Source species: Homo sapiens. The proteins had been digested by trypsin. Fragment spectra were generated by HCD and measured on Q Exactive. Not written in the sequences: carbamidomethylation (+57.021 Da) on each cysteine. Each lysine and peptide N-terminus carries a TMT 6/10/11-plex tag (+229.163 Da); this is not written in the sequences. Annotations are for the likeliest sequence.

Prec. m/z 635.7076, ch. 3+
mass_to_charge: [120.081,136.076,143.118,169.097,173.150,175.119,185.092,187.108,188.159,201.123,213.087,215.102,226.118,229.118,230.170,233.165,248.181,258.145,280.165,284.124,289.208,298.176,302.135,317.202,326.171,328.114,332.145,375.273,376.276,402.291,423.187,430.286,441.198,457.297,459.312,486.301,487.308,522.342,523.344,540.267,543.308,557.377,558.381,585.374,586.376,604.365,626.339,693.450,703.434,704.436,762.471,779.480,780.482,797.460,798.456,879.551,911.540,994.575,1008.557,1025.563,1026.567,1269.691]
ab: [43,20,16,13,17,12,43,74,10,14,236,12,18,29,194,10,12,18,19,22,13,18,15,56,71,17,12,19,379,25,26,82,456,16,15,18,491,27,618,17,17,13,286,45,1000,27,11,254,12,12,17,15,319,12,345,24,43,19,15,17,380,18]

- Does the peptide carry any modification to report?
  No, none.

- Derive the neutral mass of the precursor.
  Neutral mass = 3 × (m/z − 1.00728) = 1904.101 Da.

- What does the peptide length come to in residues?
  The peptide is 14 residues long.

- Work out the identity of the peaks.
  120.081 immonium F
169.097 int(VS-H2O)
185.092 int(PD-CO)
187.108 int(VS)
201.123 int(DL-CO)
213.087 int(PD)
215.102 int(DV)
229.118 int(DL)
230.170 cleaved tag
258.145 int(SGL)
284.124 int(DVS-H2O)
289.208 a1
302.135 int(DVS)
317.202 b1
326.171 int(PDL)
376.276 y1
402.291 a2
430.286 b2
441.198 int(PDLD)
459.312 a3
487.308 b3
523.344 y2
540.267 int(PDLDV)
558.381 a4
586.376 b4
693.450 y4
762.471 y5-H2O
780.482 y5
798.456 b6
879.551 y6
911.540 b7
994.575 y7
1008.557 b8-H2O
1026.567 b8
1269.691 b11

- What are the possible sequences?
  #1 SLGVPDLDVSGLFK [99%]

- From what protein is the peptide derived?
  Lysophosphatidylcholine acyltransferase 2 (LPCAT2, Q7L5N7), residues 460 to 473.

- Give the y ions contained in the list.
  y1, y2, y4, y5, y6 and y7.

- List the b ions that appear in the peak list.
  b1, b2, b3, b4, b6, b7, b8 and b11.

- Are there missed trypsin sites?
  Zero missed sites.